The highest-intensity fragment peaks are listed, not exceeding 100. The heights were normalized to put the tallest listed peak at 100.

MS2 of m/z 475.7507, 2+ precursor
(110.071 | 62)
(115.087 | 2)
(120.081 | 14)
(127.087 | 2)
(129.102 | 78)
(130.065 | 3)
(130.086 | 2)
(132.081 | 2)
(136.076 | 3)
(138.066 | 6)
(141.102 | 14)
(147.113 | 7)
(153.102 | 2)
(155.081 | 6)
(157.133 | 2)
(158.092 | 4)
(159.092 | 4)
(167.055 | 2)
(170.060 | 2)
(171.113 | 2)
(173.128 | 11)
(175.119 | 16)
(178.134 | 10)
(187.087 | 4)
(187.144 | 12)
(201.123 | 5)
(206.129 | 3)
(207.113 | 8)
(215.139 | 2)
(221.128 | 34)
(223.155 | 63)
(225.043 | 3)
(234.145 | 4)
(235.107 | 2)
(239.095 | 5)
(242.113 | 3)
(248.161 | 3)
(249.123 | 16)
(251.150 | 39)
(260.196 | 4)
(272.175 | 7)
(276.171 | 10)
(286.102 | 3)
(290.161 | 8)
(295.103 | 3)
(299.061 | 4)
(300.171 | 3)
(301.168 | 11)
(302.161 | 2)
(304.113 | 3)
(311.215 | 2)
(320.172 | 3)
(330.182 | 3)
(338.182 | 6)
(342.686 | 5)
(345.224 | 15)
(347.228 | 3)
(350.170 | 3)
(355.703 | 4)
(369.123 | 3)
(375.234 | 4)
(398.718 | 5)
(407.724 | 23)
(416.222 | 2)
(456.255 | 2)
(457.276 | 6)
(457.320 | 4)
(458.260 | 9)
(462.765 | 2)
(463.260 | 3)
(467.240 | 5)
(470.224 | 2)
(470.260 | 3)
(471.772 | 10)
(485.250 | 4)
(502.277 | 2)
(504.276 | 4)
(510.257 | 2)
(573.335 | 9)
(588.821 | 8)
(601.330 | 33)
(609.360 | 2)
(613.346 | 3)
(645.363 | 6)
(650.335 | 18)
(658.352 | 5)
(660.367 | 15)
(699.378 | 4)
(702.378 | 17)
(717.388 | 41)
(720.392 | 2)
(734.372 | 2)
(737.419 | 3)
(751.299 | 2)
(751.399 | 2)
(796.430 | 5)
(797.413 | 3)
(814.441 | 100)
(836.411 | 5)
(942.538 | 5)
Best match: TFTPESLR (prob. 95%)
Modified residues: none
Formula: C42H67N11O14
Calculated monoisotopic mass: 949.4869 Da
Mass error: -0.1 ppm
Matched intensity: 18%
Bonds covered: 5 of 7
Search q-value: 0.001
Measured neutral mass: 949.487 Da
Order not fixed by the main ion series: T1-F2, S6-L7
Fragment ions: 120.081 F immonium | 158.092 y1-NH3 | 175.119 y1 | 221.128 a2 | 249.123 b2 | 301.168 y5++ | 342.686 y6-H2O++ | 350.170 b3 | 375.234 y3 | 416.222 y7-H2O++ | 467.240 parent-NH3++ | 504.276 y4 | 601.330 y5 | 702.378 y6

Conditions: Taxonomy: Phaffia rhodozyma. Proteins were proteolysed with trypsin. MS instrument: Q Exactive HF-X | fragmentation: HCD.